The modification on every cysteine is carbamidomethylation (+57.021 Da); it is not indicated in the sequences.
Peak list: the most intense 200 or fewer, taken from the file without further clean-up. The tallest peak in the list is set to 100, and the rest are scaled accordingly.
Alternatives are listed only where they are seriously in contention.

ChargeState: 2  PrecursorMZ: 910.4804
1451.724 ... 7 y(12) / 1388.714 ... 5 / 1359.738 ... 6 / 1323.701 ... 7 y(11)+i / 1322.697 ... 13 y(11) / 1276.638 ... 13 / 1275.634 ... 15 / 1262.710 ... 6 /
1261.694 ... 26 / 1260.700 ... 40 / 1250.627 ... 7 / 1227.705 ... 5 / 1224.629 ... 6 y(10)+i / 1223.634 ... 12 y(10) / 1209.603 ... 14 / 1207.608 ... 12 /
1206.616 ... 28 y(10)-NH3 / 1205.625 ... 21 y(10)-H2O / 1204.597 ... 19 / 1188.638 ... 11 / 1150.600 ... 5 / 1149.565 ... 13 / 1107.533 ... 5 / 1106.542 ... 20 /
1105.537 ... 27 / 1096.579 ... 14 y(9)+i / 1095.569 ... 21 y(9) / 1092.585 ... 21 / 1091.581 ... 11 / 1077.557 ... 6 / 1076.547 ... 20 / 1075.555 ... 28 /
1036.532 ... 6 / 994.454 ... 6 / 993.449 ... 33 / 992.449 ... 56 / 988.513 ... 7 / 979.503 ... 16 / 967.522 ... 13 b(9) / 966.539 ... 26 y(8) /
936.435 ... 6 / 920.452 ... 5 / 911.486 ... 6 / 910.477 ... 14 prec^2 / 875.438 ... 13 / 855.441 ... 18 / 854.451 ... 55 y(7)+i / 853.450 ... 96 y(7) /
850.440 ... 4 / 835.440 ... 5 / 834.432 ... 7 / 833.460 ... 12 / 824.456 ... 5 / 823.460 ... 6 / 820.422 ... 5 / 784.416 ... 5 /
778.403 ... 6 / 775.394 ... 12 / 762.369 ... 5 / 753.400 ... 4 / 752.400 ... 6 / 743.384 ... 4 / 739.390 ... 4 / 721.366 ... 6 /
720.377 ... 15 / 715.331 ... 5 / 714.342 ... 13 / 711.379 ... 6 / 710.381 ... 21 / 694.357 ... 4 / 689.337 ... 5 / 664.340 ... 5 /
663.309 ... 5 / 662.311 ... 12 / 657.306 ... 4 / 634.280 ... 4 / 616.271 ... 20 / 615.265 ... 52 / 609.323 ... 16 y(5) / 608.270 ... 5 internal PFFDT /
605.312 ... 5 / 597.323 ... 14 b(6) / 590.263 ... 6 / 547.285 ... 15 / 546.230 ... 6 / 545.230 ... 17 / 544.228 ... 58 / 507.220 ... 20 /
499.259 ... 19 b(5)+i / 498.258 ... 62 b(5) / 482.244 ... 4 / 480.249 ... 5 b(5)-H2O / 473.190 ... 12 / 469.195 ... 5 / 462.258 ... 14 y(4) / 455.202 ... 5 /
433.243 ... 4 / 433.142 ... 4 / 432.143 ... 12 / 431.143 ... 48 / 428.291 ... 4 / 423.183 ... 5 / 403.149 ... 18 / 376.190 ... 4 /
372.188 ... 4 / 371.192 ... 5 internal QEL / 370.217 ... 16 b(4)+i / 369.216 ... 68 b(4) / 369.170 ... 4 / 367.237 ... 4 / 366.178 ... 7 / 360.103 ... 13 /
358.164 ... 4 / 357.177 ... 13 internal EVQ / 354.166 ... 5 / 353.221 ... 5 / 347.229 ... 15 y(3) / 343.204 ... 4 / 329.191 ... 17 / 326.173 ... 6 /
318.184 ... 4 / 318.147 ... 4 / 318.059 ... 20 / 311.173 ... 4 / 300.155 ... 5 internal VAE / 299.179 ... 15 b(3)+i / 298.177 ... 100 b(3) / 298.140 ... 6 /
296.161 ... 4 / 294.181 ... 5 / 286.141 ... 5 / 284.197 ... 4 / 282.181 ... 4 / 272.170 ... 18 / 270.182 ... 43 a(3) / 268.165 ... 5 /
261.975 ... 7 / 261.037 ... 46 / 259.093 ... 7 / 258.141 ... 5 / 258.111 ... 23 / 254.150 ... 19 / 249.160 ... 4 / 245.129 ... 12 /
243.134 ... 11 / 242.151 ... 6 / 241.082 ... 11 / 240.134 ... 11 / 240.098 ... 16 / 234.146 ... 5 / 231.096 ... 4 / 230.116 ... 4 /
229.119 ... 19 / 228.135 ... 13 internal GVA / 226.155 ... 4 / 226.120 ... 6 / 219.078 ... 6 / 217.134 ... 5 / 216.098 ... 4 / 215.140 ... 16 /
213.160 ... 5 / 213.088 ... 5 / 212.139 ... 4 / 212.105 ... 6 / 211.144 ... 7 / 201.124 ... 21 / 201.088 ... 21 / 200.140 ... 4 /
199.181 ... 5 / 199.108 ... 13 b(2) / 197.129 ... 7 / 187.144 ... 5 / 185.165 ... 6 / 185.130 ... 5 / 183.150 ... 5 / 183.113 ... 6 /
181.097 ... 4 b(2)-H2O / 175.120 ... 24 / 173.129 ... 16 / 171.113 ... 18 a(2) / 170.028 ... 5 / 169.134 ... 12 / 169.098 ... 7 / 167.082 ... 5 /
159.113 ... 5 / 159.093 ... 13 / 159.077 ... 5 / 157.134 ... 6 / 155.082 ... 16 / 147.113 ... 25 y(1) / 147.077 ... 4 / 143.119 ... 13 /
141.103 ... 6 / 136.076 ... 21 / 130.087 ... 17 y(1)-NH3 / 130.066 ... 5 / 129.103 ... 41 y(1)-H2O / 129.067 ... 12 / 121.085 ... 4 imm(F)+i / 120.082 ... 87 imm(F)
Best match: [Formyl]-LGVAEVQELPFFDTVK (probable, 90%)
Precursor error: +3.2 ppm | Cleavages seen: 12 of 15 | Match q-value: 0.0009 | Measured neutral mass: 1818.946 Da

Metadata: Organism(s): Arabidopsis thaliana. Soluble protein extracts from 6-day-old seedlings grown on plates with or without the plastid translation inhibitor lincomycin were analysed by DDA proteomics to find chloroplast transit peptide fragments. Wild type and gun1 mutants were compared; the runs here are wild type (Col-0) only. The sample: strain: Col-0; genotype: wild type; material: seedlings (cotyledons); treatment: none (no lincomycin); time: 6 days after sowing; extract: soluble protein fraction. Proteins were subjected to digestion with trypsin. The instrument used was Q Exactive.